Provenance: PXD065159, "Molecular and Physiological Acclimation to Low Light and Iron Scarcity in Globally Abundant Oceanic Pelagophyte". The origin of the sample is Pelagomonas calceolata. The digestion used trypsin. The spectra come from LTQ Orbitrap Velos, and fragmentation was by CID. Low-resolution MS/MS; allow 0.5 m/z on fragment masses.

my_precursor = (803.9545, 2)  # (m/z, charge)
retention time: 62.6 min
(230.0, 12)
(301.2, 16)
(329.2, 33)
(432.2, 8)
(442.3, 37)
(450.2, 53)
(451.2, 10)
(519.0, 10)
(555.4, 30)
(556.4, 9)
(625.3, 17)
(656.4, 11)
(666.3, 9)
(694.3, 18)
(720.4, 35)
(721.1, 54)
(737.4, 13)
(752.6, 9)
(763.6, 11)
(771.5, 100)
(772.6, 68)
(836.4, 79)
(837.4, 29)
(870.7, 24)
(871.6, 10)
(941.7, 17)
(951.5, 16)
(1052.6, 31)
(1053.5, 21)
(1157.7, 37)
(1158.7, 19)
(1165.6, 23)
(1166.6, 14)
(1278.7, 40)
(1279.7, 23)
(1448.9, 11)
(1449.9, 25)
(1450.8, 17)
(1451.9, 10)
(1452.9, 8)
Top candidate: (+229.16)-VLLTDVATDQFR
Estimated confidence: firm
Error: +1.0 ppm; Intensity explained: 67%; Backbone bonds with an ion: 8 of 11; Precursor neutral mass: 1605.894 Da; Stretches of unproven order: T8-D9, Q10-R12
Peak assignments: 301.2 [a1]; 329.2 [b1]; 432.2 [y3-H2O]; 442.3 [b2]; 450.2 [y3]; 451.2 [y3 iso1]; 555.4 [b3]; 556.4 [b3 iso1]; 656.4 [b4]; 666.3 [y5]; 737.4 [y6]; 771.5 [b5]; 836.4 [y7]; 837.4 [y7 iso1]; 941.7 [b7]; 951.5 [y8]; 1052.6 [y9]; 1053.5 [y9 iso1]; 1157.7 [b9]; 1158.7 [b9 iso1]; 1165.6 [y10]; 1166.6 [y10 iso1]; 1278.7 [y11]; 1279.7 [y11 iso1]